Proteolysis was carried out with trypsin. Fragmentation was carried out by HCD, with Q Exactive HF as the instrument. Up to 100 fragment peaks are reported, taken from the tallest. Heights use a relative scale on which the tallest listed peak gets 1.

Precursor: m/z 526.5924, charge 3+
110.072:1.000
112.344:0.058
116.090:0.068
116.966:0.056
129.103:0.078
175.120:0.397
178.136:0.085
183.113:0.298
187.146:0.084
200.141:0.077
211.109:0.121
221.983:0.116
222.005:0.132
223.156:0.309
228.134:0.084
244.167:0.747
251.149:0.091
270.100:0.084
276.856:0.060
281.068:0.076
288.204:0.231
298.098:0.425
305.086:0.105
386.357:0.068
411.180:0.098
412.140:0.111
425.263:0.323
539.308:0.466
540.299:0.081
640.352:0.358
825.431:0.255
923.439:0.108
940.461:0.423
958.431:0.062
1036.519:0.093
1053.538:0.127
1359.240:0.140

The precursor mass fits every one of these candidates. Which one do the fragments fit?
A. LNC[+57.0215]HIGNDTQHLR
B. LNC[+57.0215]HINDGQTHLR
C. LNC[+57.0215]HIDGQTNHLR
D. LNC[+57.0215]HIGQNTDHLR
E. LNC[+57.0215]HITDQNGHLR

It is C, LNC[+57.0215]HIDGQTNHLR. Series b and y, matched ions: 6 for A, 6 for B, 9 for C, 7 for D and 6 for E.

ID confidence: 99%
Peak assignments: 110.072 -> immonium H, 175.120 -> y1, 200.141 -> a2, 211.109 -> b2-NH3, 223.156 -> internal-HI-CO, 228.134 -> b2, 251.149 -> internal-HI, 270.100 -> internal-C[+57.0215]H-CO, 288.204 -> y2, 298.098 -> internal-C[+57.0215]H, 411.180 -> internal-C[+57.0215]HI, 412.140 -> internal-NC[+57.0215]H, 425.263 -> y3, 539.308 -> y4, 640.352 -> y5, 825.431 -> y7, 923.439 -> y8-NH3, 940.461 -> y8, 1036.519 -> y9-NH3, 1053.538 -> y9